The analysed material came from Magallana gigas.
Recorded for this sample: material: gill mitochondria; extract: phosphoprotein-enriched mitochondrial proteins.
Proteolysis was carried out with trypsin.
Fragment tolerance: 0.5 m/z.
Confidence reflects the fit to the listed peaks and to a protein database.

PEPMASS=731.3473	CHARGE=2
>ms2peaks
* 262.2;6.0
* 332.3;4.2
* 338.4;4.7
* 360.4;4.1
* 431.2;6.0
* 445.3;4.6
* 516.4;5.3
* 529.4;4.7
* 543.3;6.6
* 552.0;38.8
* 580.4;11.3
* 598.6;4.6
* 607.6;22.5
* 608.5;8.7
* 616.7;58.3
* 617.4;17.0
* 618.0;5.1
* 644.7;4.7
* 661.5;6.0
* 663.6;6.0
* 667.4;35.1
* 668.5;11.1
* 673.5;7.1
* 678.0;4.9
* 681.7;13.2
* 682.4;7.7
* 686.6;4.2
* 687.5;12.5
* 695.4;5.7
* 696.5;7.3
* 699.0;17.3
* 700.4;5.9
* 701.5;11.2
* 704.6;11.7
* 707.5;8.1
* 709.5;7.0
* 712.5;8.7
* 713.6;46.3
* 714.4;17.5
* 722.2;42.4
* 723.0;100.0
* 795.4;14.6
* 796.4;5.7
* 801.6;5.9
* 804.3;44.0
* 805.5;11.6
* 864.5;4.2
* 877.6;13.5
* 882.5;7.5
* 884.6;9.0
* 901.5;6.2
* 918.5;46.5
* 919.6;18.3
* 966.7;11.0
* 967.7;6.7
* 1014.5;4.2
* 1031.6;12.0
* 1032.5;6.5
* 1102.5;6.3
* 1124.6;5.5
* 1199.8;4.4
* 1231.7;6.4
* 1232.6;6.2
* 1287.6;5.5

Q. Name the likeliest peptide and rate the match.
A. VMEALNHSNQYR
Assignment confidence: 99%

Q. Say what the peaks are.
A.
y(10)^2 616.7
y(7) 918.5
y(6) 804.3
p-H2O^2 722.2
y(9)^2 552.0
y(5) 667.4
y(7)+i 919.6
b(7) 795.4
y(8) 1031.6
y(6)+i 805.5
y(4) 580.4
y(5)+i 668.5
b(8) 882.5
y(8)+i 1032.5
y(10) 1231.7
y(9) 1102.5
y(10)+i 1232.6
y(7)-NH3 901.5
b(4) 431.2
b(7)+i 796.4
b(11) 1287.6
b(10) 1124.6
a(3) 332.3
b(8)-H2O 864.5
y(8)-NH3 1014.5

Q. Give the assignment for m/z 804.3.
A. The annotation at m/z 804.3 is y(6), which stands for the last 6 residues (HSNQYR), charge 1+.

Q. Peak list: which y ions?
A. y4, y5, y6, y7, y8, y9 and y10.

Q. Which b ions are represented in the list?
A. b4, b7, b8, b10 and b11.

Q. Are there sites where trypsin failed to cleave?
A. No site was missed.